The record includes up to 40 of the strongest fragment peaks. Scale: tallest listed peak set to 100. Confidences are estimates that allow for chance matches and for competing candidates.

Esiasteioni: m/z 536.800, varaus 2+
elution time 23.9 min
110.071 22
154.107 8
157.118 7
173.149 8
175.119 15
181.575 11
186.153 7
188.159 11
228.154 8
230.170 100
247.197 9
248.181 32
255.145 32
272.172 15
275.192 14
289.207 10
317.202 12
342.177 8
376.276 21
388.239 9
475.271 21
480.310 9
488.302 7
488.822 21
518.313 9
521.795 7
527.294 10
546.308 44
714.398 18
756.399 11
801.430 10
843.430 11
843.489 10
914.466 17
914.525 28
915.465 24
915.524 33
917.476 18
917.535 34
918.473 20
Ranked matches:
- (+229.16)-SASAPASPR (99%)
Elemental formula: C42[13C]4H78N13[15N]O15; Theoretical neutral mass: 1071.5876 Da; Explained intensity: 45%; Cleavages seen: 7 of 8; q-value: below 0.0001; Source protein: Catenin delta-2 (Ctnnd2, O35927); Residues: 1092-1100; Neutral mass: 1071.585 Da; Order not fixed by the main ion series: P5-A6
Ion assignments: 230.170 [cleaved tag] | 546.308 [b4] | 255.145 [y2-NH3] | 475.271 [b3] | 714.398 [b6] | 272.172 [y2] | 175.119 [y1] | 317.202 [b1] | 756.399 [y8] | 801.430 [b7] | 289.207 [a1] | 527.294 [y5] | 388.239 [b2] | 518.313 [a4] | 342.177 [y3-NH3]

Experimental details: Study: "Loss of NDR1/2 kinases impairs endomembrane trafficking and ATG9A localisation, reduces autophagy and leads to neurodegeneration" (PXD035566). The biological material was derived from Mus musculus. The sample: strain: C57BL/6J background; material: hippocampus; time: postnatal day 20; extract: total proteome (phospho-enrichment flow-through), high-pH reversed-phase fraction; tmt mix: 5 control and 5 Ndr1/2 double knockout hippocampi; fraction: high-pH fraction 4. The digesting enzyme was trypsin. Instrument = Orbitrap Eclipse; fragmentation = HCD.